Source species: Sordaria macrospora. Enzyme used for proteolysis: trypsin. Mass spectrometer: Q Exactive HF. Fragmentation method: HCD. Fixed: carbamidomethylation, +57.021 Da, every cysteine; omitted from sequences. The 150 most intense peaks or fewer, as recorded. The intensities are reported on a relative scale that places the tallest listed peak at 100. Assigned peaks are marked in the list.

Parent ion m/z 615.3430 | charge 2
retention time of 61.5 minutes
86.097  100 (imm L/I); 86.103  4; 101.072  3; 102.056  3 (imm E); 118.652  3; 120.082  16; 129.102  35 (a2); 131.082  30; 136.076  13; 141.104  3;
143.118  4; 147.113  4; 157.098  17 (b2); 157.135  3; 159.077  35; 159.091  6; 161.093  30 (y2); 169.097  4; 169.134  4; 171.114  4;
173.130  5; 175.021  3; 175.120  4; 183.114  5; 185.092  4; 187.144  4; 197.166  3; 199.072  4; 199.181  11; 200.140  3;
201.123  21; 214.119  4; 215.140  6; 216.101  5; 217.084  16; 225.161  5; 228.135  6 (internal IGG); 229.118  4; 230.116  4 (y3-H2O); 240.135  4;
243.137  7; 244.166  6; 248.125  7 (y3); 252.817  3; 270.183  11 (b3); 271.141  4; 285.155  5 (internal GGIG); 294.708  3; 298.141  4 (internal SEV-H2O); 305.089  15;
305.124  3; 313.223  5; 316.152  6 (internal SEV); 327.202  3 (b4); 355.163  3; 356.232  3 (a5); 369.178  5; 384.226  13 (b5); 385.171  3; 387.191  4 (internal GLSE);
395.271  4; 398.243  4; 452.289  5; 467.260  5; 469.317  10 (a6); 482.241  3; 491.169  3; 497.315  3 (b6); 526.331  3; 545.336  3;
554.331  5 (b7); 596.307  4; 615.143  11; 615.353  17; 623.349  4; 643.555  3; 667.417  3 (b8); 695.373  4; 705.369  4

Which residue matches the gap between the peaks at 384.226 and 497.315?
The gap equals 113.089 and corresponds to leucine or isoleucine (L/I), which has a residue mass of 113.084.

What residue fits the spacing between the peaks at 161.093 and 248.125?
Peak-to-peak difference 87.032; matches serine (S), residue mass 87.032.

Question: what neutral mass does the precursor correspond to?
1228.671 Da = 2 × (m/z − 1.00728).

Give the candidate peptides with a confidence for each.
GVIGGIGLSEVSAA (99%)